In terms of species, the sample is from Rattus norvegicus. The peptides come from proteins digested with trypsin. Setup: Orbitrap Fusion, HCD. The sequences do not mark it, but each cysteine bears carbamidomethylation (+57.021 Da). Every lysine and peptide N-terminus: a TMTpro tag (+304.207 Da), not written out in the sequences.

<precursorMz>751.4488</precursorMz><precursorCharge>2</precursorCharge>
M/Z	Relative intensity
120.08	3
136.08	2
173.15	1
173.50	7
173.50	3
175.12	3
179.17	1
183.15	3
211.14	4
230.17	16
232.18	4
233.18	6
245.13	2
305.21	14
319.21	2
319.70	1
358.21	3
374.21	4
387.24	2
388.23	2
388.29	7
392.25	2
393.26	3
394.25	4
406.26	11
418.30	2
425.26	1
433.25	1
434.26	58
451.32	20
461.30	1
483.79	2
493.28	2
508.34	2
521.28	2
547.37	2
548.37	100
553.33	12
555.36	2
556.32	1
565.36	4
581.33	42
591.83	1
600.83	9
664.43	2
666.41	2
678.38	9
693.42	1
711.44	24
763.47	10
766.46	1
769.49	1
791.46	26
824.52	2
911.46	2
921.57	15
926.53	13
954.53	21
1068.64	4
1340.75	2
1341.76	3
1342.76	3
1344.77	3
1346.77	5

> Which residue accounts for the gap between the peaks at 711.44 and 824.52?
Between the peaks lies a gap of 113.08, matching leucine or isoleucine (L/I), for which the residue mass is 113.08.

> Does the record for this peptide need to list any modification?
None to report.

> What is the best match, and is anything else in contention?
EFPLYPK
P(correct): 99%
Next best: nothing close

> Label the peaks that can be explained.
- F immonium, 120.08
- Y immonium, 136.08
- int. PL-CO, 183.15
- int. PL, 211.14
- int. FP, 245.13
- cleaved tag, 305.21
- int. FPL, 358.21
- int. PLY, 374.21
- a1, 406.26
- b1, 434.26
- y1, 451.32
- int. FPLY, 521.28
- y2, 548.37
- a2, 553.33
- b2, 581.33
- b3, 678.38
- y3-H2O, 693.42
- y3, 711.44
- a4, 763.47
- b4, 791.46
- y4, 824.52
- y5, 921.57
- a5, 926.53
- b5, 954.53
- y6, 1068.64

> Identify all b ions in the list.
b1, b2, b3, b4 and b5.

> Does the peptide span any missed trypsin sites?
None.